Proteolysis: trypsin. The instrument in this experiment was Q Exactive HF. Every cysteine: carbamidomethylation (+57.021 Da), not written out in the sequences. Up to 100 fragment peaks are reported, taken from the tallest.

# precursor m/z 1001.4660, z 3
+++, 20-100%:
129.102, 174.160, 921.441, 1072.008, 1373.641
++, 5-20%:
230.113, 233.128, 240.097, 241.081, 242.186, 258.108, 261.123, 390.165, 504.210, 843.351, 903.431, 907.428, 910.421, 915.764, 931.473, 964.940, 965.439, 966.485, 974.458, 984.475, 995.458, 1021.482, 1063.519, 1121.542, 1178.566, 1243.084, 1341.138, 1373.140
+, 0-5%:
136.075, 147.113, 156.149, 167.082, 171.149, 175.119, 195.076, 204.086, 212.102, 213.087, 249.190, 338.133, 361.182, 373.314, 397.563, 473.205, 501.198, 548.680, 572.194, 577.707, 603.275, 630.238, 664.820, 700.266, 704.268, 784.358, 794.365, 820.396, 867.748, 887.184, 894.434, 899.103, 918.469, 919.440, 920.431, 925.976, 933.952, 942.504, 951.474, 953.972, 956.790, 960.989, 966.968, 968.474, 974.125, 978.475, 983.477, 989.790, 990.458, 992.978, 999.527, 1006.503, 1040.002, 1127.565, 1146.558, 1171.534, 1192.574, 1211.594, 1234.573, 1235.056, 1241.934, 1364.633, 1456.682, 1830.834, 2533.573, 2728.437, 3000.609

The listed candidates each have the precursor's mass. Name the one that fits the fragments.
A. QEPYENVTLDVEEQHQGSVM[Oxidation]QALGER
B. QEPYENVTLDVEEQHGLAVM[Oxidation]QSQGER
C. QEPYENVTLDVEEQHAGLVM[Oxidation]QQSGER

A.

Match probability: 99%
Ions assigned: Imm-Y at 136.08 | y1 at 175.12 | a2 at 230.11 | b2-H2O at 240.10 | b2-NH3 at 241.08 | b2 at 258.11 | b3-NH3 at 338.13 | y3 at 361.18 | int. EPY at 390.17 | b4-NH3 at 501.20 | int. PYEN at 504.21 | int. PYENV at 603.28 | b5-NH3 at 630.24 | y12^2 at 664.82 | y7 at 820.40 | b7-NH3 at 843.35 | y16^2 at 907.43 | y24^3 at 915.76 | y9-CH4SO at 942.50 | y17^2 at 964.94 | y17^2 13C at 965.44 | parent-H2O^3 at 995.46 | y10-CH4SO at 999.53 | y9 at 1006.50 | y18^2 at 1021.48 | y19-CH4SO^2 at 1040.00 | y10 at 1063.52 | y19^2 at 1072.01 | y20^2 at 1121.54 | y21-CH4SO^2 at 1146.56 | b10-H2O at 1171.53 | y21^2 at 1178.57 | y22-NH3^2 at 1234.57 | y22^2 at 1243.08 | y24-CH4SO^2 at 1341.14 | y24-NH3^2 at 1364.63 | y24^2 at 1373.14 | y24^2 13C at 1373.64 | y13 at 1456.68